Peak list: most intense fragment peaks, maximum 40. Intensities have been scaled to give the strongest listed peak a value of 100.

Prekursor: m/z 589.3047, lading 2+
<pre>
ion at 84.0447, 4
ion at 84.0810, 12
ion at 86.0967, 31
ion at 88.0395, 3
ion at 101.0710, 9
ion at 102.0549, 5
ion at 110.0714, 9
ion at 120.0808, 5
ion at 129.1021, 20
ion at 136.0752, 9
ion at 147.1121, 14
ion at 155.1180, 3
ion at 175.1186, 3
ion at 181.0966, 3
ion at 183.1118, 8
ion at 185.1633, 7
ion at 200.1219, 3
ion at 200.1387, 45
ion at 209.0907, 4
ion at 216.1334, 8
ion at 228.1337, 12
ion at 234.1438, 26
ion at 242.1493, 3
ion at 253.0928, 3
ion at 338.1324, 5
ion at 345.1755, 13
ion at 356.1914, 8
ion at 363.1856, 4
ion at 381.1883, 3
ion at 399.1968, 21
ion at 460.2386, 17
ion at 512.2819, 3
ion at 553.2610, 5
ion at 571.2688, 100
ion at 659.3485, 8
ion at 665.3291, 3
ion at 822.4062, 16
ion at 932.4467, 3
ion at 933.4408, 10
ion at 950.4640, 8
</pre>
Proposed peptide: NLQYFIHDK (high, 99%)
PTMs: none
Molecular formula: C55H80N14O15
Source protein: 5'-3' exoribonuclease 1 (XRN1, P22147)
Precursor neutral mass: 1176.595 Da
Stretches of unproven order: N1-L2, H7-D8
Peak labels:
y1 147.1121
y3 399.1968
y4 512.2819
y5 659.3485
y6 822.4062
y7 950.4640
b2 228.1337
b3 356.1914
y1-18 129.1021
y3-18 381.1883
y7-17 933.4408
a2 200.1387
LQ internal 242.1493
HD internal 253.0928
Imm-Q-17 84.0447
Imm-K-17 84.0810
Imm-L/I 86.0967
Imm-D 88.0395
Imm-Q 101.0710
Imm-H 110.0714
Imm-F 120.0808
Imm-Y 136.0752

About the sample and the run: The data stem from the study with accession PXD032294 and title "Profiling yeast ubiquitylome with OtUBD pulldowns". Organism(s): Saccharomyces cerevisiae. Experimental condition: material: whole cell lysate, affinity pulldown eluate; medium: YPD; time: mid-exponential phase. Proteins were digested with trypsin. The instrument in this experiment was Q Exactive.